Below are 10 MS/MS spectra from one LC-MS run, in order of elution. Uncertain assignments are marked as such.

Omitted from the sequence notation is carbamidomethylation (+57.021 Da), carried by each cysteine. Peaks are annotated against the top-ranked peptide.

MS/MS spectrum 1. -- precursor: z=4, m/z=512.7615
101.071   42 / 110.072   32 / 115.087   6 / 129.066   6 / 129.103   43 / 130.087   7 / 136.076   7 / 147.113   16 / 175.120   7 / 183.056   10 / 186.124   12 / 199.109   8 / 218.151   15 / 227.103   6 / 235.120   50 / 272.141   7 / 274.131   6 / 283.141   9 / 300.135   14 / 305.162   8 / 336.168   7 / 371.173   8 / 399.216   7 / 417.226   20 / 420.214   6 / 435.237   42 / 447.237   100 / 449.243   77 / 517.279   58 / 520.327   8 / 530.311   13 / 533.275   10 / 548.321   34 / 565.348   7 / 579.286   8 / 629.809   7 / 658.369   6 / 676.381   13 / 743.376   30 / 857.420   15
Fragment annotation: 147.113 (y1 +K); 218.151 (y2 +A); 517.279 (y4 +PW[Oxidation]); 743.376 (y6 +PE); 857.420 (y7 +N); 579.286 (y10++ +DGK); 629.809 (y11++ +T); 420.214 (y11+++); 235.120 (b2 +HP); 336.168 (b3 +T); 435.237 (b4 +V); 548.321 (b5 +L); 676.381 (b6 +Q); 129.103 (y1-H2O); 130.087 (y1-NH3); 417.226 (b4-H2O); 530.311 (b5-H2O); 658.369 (b6-H2O); 520.327 (a5); 186.124 (int(GK)); 199.109 (int(PT)); 227.103 (int(PE)); 272.141 (int(PW[Oxidation]-CO)); 300.135 (int(PW[Oxidation])); 371.173 (int(PW[Oxidation]A)); 101.071 (imm Q); 110.072 (imm H)
Candidates, best first:
1. HPTVLQNTDGKNPEPW[Oxidation]AK	weak, 55%
2. HPTVLQNTDGKNPEP[Oxidation]WAK	very weak, 15%

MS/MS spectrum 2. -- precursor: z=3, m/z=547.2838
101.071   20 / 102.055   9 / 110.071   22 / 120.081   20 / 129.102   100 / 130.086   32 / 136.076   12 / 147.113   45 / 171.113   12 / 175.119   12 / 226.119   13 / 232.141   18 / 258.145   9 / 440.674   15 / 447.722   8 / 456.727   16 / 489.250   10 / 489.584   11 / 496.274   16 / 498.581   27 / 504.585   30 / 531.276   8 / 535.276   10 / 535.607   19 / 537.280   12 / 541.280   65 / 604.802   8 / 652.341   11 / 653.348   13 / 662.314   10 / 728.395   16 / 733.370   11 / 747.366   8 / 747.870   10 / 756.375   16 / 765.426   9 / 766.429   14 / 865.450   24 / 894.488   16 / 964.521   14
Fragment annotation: none made
Candidates, best first: unassigned

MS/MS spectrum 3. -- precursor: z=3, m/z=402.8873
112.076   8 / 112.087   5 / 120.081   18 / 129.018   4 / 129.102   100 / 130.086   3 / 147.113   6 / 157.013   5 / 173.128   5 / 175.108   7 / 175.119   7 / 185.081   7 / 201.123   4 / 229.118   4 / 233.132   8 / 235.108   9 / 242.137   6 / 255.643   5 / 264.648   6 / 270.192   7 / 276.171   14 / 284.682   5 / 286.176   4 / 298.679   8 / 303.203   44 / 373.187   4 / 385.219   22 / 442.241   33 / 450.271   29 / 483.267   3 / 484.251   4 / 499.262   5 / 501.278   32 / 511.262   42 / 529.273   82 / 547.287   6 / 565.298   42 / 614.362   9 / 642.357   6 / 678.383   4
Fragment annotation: 147.113 (y1 +K); 303.203 (y2 +K[Formyl]); 450.271 (y3 +F); 565.298 (y4 +D); 678.383 (y5 +L); 270.192 (b2 +RI); 385.219 (b3 +D); 442.241 (b4 +G); 529.273 (b5 +S); 642.357 (b6 +L); 129.102 (y1-H2O); 130.086 (y1-NH3); 286.176 (y2-NH3); 547.287 (y4-H2O); 511.262 (b5-H2O); 501.278 (a5); 614.362 (a6); 173.128 (int(SL-CO)); 201.123 (int(SL)); 229.118 (int(ID)); 112.087 (imm R-NH3); 120.081 (imm F)
Candidates, best first:
1. RIDGSLDFK[Formyl]K	strong, 90%
Elemental formula: C53H87N15O17; Calculated mass: 1205.6404 Da; Matched intensity: 82%; Protein match: Fibrinogen gamma chain (Fgg, Q8VCM7)

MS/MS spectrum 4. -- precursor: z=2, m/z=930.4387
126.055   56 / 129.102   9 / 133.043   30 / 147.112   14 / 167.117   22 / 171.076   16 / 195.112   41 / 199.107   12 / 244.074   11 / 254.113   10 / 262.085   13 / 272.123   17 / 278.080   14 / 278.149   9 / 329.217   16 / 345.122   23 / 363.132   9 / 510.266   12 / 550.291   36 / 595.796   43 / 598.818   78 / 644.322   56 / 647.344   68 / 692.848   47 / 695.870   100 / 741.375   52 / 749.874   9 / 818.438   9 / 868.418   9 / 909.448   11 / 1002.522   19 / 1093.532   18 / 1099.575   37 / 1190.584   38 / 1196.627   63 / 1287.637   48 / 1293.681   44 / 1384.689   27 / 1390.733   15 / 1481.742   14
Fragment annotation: none made
Candidates, best first: no peptide assigned

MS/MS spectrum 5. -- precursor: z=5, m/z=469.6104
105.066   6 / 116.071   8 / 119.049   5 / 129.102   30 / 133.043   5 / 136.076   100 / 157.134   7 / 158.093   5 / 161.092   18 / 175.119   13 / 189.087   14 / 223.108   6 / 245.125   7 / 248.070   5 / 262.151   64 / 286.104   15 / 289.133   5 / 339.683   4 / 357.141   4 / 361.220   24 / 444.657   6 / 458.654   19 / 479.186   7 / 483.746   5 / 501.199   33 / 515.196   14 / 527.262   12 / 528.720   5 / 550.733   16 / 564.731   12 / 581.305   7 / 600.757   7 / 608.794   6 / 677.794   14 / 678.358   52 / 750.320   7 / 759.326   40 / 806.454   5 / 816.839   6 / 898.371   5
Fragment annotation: 175.119 (y1 +R); 262.151 (y2 +S); 361.220 (y3 +V); 581.305 (y5 +GY); 678.358 (y6 +P); 339.683 (y6++); 806.454 (y7 +K); 483.746 (y8++ +C); 527.262 (y9++ +S); 608.794 (y10++ +Y); 189.087 (b2 +TS); 158.093 (y1-NH3); 245.125 (y2-NH3); 161.092 (a2); 248.070 (int(SC)); 289.133 (int(CK)); 133.043 (imm C(cam)); 136.076 (imm Y)
Candidates, best first:
1. TSYDPGEQIVYSCKPGYVSR + a calcium ion in place of two protons (+37.947 Da) (site open)	strong, 90%

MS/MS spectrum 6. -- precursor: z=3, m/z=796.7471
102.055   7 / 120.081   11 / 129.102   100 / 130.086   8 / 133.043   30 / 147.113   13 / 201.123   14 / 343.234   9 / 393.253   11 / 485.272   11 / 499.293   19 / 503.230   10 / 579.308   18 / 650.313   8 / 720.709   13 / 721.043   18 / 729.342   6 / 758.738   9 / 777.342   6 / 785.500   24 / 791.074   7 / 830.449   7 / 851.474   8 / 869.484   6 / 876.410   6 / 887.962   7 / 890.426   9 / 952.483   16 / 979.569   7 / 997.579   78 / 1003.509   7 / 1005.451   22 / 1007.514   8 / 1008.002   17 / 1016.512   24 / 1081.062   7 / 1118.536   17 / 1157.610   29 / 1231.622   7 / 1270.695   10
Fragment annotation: 147.113 (y1 +K); 343.234 (y3 +PV); 785.500 (y7); 393.253 (y7++); 997.579 (y9 +PD); 499.293 (y9++); 1157.610 (y10 +C); 579.308 (y10++); 1270.695 (y11 +L); 830.449 (y14++ +FEL); 887.962 (y15++ +D); 952.483 (y16++ +E); 1016.512 (y17++ +Q); 720.709 (y18+++ +K); 485.272 (b4); 729.342 (b6 +ED); 876.410 (b7 +F); 1005.451 (b8 +E); 503.230 (b8++); 1118.536 (b9 +L); 1231.622 (b10 +L); 129.102 (y1-H2O); 130.086 (y1-NH3); 979.569 (y9-H2O); 1007.514 (y17-H2O++); 1008.002 (y17-NH3++); 201.123 (a2); 791.074 (p-NH3+++); 102.055 (imm E); 120.081 (imm F); 133.043 (imm C(cam)); 721.043 (y18+++ 13C)
Candidates, best first:
1. N[Deamidated]LKQEDFELLCPDGTRKPVK	very strong, 98%
Elemental formula: C104H170N28O34S; Calculated mass: 2387.2155 Da; Matched intensity: 91%

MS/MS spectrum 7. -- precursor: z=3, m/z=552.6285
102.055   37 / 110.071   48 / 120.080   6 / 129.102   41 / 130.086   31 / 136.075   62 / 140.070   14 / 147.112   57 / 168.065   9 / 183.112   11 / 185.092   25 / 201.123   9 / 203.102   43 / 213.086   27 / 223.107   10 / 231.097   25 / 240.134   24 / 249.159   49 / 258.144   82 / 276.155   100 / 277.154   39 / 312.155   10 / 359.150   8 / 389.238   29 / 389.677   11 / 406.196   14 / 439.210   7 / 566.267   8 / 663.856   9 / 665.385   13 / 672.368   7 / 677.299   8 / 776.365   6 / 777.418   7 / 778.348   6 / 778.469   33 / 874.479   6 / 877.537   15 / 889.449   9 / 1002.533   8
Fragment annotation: 147.112 (y1 +K); 276.155 (y2 +E); 389.238 (y3 +I); 665.385 (y5 +IY); 778.469 (y6 +L); 877.537 (y7 +V); 663.856 (y11++); 231.097 (b2 +TE); 129.102 (y1-H2O); 130.086 (y1-NH3); 258.144 (y2-H2O); 213.086 (b2-H2O); 312.155 (b3-H2O); 203.102 (a2); 249.159 (int(IY-CO)); 277.154 (int(IY)); 406.196 (int(YIE)); 102.055 (imm E); 110.071 (imm H); 136.075 (imm Y)
Candidates, best first:
1. TEVN[Ammonia-loss]TNHVLIYIEK	very weak, 35%
2. TEVNTN[Ammonia-loss]HVLIYIEK	very weak, 35%

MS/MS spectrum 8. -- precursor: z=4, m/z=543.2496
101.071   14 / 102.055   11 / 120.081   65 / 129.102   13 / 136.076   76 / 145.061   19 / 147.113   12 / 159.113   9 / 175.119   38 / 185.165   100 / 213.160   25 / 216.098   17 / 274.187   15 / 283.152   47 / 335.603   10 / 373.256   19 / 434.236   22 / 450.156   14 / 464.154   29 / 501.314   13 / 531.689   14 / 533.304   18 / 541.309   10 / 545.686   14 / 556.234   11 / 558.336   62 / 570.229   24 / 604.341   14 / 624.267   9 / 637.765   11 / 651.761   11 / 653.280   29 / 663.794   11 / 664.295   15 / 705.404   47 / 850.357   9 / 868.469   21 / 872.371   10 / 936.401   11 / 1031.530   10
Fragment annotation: 175.119 (y1 +R); 274.187 (y2 +V); 373.256 (y3 +V); 501.314 (y4 +Q); 558.336 (y5 +G); 705.404 (y6 +F); 868.469 (y7 +Y); 1031.530 (y8 +Y); 213.160 (b2 +IV); 541.309 (y5-NH3); 185.165 (a2); 145.061 (int(SG)); 216.098 (int(SGA)); 101.071 (imm Q); 102.055 (imm E); 120.081 (imm F); 136.076 (imm Y)
Candidates, best first:
1. IVSGAAETDQEYYFGQVVR with a calcium ion in place of two protons (+37.947 Da) (unlocalised)	strong, 90%
Protein match: Complement factor H (Cfh, P06909)

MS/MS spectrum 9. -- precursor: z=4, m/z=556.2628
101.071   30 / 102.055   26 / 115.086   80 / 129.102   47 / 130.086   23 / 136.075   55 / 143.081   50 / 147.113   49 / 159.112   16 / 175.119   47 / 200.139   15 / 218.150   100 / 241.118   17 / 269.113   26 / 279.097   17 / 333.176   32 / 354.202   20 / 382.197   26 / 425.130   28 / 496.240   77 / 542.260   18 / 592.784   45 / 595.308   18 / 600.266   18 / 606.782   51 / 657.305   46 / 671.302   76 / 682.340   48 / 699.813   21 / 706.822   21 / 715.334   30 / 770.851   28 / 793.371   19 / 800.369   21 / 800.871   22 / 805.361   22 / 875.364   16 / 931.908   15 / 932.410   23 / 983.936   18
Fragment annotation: 147.113 (y1 +K); 218.150 (y2 +A); 333.176 (y3 +D); 496.240 (y4 +Y); 595.308 (y5 +V); 682.340 (y6 +S); 983.936 (y17++); 143.081 (b2 +AA); 129.102 (y1-H2O); 130.086 (y1-NH3); 200.139 (y2-H2O); 793.371 (y7-NH3); 115.086 (a2); 279.097 (int(YD)); 101.071 (imm Q); 102.055 (imm E); 136.075 (imm Y)
Candidates, best first:
1. AALGYNILTQEEAQSVYDAK with a calcium ion in place of two protons (+37.947 Da) (unlocalised)	weak, 40%

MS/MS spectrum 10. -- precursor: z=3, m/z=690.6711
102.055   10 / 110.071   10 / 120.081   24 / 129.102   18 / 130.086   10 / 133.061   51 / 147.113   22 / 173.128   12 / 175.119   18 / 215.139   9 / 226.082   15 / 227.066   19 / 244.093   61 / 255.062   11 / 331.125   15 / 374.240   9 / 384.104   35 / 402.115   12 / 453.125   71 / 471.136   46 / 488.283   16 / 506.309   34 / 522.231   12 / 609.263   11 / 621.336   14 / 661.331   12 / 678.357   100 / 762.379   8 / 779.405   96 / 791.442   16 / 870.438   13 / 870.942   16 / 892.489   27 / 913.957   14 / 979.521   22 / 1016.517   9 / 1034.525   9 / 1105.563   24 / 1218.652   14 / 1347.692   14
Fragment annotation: 175.119 (y1 +R); 506.309 (y4 +FAL); 621.336 (y5 +D); 678.357 (y6 +G); 791.442 (y7 +L); 1034.525 (y9 +T[Formyl]N); 1105.563 (y10 +A); 1218.652 (y11 +I); 1347.692 (y12 +E); 870.438 (y16++); 913.957 (y17++ +S); 244.093 (b2 +DQ); 331.125 (b3 +S); 661.331 (y6-NH3); 1016.517 (y9-H2O); 226.082 (b2-H2O); 227.066 (b2-NH3); 522.231 (int(PASHE)); 102.055 (imm E); 110.071 (imm H); 120.081 (imm F); 870.942 (y16++ 13C)
Candidates, best first:
1. DQSPASHEIAT[Formyl]NLGDFALR	weak, 45%
2. DQSPASHEIAT[Formyl]NLGDFAIR	weak, 45%

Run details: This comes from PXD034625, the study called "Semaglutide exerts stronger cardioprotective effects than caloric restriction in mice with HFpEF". Organism: Mus musculus. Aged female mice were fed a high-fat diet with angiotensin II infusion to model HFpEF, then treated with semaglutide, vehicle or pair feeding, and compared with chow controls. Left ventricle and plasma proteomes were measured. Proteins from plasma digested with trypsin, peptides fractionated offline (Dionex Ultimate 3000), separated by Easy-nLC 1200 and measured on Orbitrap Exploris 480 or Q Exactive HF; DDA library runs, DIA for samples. Experimental condition: material: blood plasma. Proteins were digested with trypsin. How were the ions fragmented? By HCD.